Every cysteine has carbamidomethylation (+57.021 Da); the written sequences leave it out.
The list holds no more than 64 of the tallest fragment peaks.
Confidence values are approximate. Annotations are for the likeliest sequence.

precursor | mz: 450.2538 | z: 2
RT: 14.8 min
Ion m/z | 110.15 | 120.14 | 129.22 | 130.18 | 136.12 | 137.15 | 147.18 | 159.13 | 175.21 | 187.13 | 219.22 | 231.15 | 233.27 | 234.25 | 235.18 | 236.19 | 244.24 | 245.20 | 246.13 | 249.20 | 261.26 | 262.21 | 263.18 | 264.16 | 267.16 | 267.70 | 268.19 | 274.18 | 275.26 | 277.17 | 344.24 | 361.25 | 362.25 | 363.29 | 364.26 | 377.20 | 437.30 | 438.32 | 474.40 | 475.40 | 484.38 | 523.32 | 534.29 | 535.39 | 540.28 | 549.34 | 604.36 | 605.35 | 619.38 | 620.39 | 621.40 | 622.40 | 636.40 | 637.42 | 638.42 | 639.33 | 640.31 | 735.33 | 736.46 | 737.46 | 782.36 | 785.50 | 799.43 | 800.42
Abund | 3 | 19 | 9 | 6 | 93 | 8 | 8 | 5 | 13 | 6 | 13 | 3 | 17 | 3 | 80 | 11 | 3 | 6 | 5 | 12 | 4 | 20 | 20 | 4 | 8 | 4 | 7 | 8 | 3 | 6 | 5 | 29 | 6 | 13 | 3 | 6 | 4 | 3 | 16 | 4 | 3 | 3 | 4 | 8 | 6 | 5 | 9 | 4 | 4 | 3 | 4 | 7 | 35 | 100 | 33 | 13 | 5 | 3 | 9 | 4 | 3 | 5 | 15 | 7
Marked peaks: y1 175.21; a2 235.18; y2-18 244.24; y2 262.21; b2 263.18; y3-17 344.24; y3 361.25; y3+i 362.25; y4 474.40; y4+i 475.40; y5-18 619.38; y5 637.42; y6 736.46; y6+i 737.46
Suggested sequence: YVYIVSR
Confidence: firm, 99%
Not ruled out: n/a
PTMs: none
Precursor mass error: +2.0 ppm
Share of listed intensity explained: 40%
Bond coverage: 6 of 6
Measured neutral mass: 898.493 Da

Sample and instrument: Organism of origin: Nitrosopumilus maritimus SCM1. Sample details: strain: SCM1; material: whole cells; medium: trace metal clean medium with 1 mM ammonia. Digestion of the proteins employed trypsin. Spectra were acquired on Orbitrap Fusion. The fragment scans are low resolution (about ±0.5 m/z).